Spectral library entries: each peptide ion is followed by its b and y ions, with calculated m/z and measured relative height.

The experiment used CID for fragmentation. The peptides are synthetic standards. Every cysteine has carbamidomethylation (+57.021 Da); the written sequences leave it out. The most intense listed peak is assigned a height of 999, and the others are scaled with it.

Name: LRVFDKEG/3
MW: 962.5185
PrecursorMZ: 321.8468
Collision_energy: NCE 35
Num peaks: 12
185.1341 28 b3++
258.6683 166 b4++
270.1924 278 b2
298.1397 333 y5++
333.1768 139 y3
347.6740 111 y6++
369.2609 389 b3
425.7245 666 y7++
444.7505 111 b7++
448.2038 999 y4
516.3293 28 b4
595.2722 139 y5

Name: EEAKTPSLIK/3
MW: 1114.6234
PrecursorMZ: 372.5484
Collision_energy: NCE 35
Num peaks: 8
147.1128 111 y1
260.1969 111 y2
279.1865 555 y5++
330.1296 999 b3
393.7578 777 y7++
429.2764 666 y8++
460.3130 333 y4
557.3657 444 y5

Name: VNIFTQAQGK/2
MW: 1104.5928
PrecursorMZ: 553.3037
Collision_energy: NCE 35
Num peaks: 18
204.1343 70 y2
214.1186 370 b2
327.2027 260 b3
332.1928 50 y3
403.2299 130 y4
446.7480 120 y8++
474.2711 110 b4
503.7694 130 y9++
531.2885 160 y5
575.3188 30 b5
632.3362 539 y6
703.3774 60 b6
774.4145 50 b7
779.4046 999 y7
892.4887 500 y8
902.4730 110 b8
959.4945 20 b9
1006.5316 30 y9

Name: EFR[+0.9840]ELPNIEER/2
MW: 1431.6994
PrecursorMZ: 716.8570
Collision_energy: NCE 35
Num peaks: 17
304.1616 30 y2
433.2041 140 y3
434.2034 50 b3
546.2882 80 y4
563.2460 20 b4
578.8015 90 y9++
629.8011 30 b10++
652.3357 60 y10++
660.3311 30 y5
676.3301 120 b5
757.3839 999 y6
870.4680 200 y7
887.4258 30 b7
999.5106 180 y8
1000.5098 70 b8
1129.5524 10 b9
1156.5957 10 y9

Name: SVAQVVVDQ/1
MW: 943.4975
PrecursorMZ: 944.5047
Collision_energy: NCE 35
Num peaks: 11
361.1718 10 y3
386.2034 60 b4
460.2402 120 y4
485.2718 270 b5
559.3086 110 y5
584.3402 709 b6
683.4086 999 b7
687.3672 150 y6
758.4043 240 y7
798.4356 859 b8
857.4727 50 y8

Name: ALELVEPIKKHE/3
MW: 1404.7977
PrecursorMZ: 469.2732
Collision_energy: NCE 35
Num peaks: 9
185.1284 70 b2
314.1711 20 b3
427.2551 20 b4
440.7480 10 y7++
490.2822 70 y8++
546.8242 150 y9++
611.3455 999 y10++
629.8795 20 b11++
667.8876 10 y11++

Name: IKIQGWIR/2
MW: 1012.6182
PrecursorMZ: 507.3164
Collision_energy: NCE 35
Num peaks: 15
175.1190 30 y1
242.1863 170 b2
270.6788 60 b5++
288.2030 30 y2
355.2704 110 b3
386.7269 20 y6++
450.7743 400 y7++
474.2823 40 y3
483.3289 40 b4
531.3038 200 y4
659.3624 330 y5
726.4297 20 b6
772.4464 999 y6
839.5138 30 b7
900.5414 10 y7

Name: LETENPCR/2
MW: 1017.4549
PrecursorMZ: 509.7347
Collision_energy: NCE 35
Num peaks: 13
175.1190 19 y1
243.1339 333 b2
344.1816 55 b3
388.6714 111 y6++
432.2024 389 y3
453.1927 19 y7++
473.2242 74 b4
546.2453 240 y4
587.2672 148 b5
675.2879 130 y5
776.3356 999 y6
844.3505 19 b7
905.3782 37 y7

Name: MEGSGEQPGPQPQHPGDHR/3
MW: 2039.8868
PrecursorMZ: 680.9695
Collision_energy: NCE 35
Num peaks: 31
261.0904 60 b2
312.1779 250 y2
318.1118 30 b3
359.6726 20 y6++
405.1439 30 b4
423.7019 20 y7++
427.2048 10 y3
462.1653 20 b5
472.2283 150 y8++
536.2576 10 y9++
581.2791 120 y5
584.7839 90 y10++
591.2079 40 b6
613.2947 80 y11++
661.8210 999 y12++
718.3380 20 y6
719.2665 150 b7
725.8503 40 y13++
730.8148 40 b14++
790.3716 60 y14++
807.8519 10 b16++
816.3193 30 b8
818.8824 160 y15++
862.3984 100 y16++
865.3654 330 b17++
873.3407 20 b9
890.9091 889 y17++
933.8948 40 b18++
943.4493 30 y8
955.4304 170 y18++
1098.4520 50 b11

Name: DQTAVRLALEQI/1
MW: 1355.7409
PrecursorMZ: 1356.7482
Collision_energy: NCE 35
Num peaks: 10
671.3471 30 b6
842.5094 20 y7
855.4683 20 b8
941.5778 20 y8
968.5524 30 b9
1012.6149 30 y9
1097.5950 250 b10
1113.6626 30 y10
1225.6536 90 b11
1241.7212 999 y11

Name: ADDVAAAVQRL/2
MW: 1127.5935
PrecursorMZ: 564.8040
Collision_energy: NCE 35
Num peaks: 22
187.0713 20 b2
288.2030 100 y2
293.6872 10 y5++
302.0983 60 b3
401.1667 110 b4
414.2585 20 y8++
416.2616 250 y3
471.7720 20 y9++
472.2038 140 b5
499.2567 999 b10++
515.3300 300 y4
529.2855 20 y10++
543.2409 210 b6
586.3671 250 y5
614.2780 220 b7
657.4042 240 y6
713.3464 200 b8
728.4413 250 y7
827.5098 30 y8
841.4050 80 b9
942.5367 20 y9
997.5061 20 b10

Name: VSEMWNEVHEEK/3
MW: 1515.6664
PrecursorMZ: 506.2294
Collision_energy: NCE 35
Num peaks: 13
187.1077 70 b2
276.1554 20 y2
316.1503 20 b3
321.1663 10 y5++
442.7090 50 y7++
447.1908 20 b4
535.7487 110 y8++
542.2569 30 y4
601.2690 140 y9++
621.2664 20 b10++
641.3253 10 y5
665.7902 999 y10++
709.3063 969 y11++